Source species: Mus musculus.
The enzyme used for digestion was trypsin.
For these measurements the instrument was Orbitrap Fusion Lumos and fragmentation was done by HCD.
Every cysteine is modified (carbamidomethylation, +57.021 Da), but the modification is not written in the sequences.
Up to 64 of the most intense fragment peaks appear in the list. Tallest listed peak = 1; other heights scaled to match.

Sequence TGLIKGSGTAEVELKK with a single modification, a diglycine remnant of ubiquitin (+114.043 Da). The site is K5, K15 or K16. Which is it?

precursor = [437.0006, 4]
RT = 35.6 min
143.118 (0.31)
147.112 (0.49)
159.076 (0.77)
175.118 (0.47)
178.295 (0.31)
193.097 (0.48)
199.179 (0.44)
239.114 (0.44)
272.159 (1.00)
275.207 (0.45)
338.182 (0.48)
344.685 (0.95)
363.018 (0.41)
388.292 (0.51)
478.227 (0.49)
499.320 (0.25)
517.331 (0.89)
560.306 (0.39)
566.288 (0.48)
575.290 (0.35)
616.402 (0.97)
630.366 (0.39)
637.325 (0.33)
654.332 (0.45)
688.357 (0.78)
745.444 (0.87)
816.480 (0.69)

Assigned site K5: TGLIK[GG]GSGTAEVELKK. y4 at 517.331, y5 at 616.402 and y6 at 745.444 will fit K5 but will not fit K15. Modification at K5 explains y4 at 517.331, y5 at 616.402 and y6 at 745.444; modification at K16 does not.

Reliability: 0.99
Fragment ions: {"147.112": "y1", "275.207": "y2", "388.292": "y3", "517.331": "y4", "616.402": "y5", "745.444": "y6", "816.480": "y7", "159.076": "b2", "272.159": "b3", "499.320": "y4-H2O"}